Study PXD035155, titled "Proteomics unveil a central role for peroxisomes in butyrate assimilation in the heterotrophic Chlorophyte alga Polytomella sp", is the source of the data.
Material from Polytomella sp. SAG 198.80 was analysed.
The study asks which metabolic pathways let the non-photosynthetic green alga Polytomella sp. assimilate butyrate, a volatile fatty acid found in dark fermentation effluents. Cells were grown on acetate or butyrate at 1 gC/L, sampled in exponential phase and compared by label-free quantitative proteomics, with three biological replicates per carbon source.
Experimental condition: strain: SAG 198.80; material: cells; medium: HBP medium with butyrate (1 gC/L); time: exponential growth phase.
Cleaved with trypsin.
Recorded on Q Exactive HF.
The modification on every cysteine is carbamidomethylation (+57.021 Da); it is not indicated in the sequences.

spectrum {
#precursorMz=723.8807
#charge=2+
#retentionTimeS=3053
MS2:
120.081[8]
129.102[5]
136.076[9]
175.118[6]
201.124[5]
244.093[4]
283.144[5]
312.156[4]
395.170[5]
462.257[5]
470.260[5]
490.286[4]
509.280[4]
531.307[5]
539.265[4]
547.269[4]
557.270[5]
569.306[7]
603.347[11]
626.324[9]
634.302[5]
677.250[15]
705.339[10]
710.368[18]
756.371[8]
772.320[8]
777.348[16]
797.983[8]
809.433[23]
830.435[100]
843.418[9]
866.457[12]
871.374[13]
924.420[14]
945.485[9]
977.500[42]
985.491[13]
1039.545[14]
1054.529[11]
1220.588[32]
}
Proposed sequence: IINEFPMAAWVR (0.90)
Modifications: none
Chemical formula: C68H103N17O16S
Precursor error: -1.4 ppm
Cleavages seen: 5 of 11
Protein match: R3H domain-containing protein (PPAR00522_LOCUS5020, A0A7S0YCG1)
Residues: 318-329
Precursor neutral mass: 1445.747 Da
Explained peaks: 175.118 -> y1, 531.307 -> y4, 830.435 -> y7, 977.500 -> y8, 1220.588 -> y10, 470.260 -> b4, 244.093 -> internal NE, 120.081 -> imm. F